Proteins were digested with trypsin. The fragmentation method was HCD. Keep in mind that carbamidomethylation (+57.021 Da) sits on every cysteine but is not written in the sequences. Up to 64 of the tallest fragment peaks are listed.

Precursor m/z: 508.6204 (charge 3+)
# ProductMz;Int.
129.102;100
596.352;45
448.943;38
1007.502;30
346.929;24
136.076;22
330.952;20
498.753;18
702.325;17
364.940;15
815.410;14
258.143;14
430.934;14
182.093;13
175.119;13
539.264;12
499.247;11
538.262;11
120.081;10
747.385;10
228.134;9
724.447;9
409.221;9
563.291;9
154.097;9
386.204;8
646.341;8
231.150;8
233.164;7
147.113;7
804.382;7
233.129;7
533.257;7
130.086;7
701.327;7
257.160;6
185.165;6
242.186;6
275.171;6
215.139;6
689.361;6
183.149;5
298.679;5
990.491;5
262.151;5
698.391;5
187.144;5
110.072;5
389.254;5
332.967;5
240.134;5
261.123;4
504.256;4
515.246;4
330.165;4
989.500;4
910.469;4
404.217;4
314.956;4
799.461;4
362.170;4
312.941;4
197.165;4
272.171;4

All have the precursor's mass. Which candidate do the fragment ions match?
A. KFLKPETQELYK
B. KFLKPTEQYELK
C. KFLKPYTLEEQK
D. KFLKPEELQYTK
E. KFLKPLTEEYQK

C: KFLKPYTLEEQK.

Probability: 0.99
Peak annotations:
147.113  y1+
275.171  y2+
404.217  y3+
533.257  y4+
646.341  y5+
747.385  y6+
1007.502  y8+
504.256  y8++
698.391  y11++
389.254  b3+
129.102  y1-H2O+
130.086  y1-NH3+
257.160  y2-H2O+
258.143  y2-NH3+
386.204  y3-H2O+
515.246  y4-H2O+
989.500  y8-H2O+
990.491  y8-NH3+
362.170  PYT internal
120.081  imm(F)
136.076  imm(Y)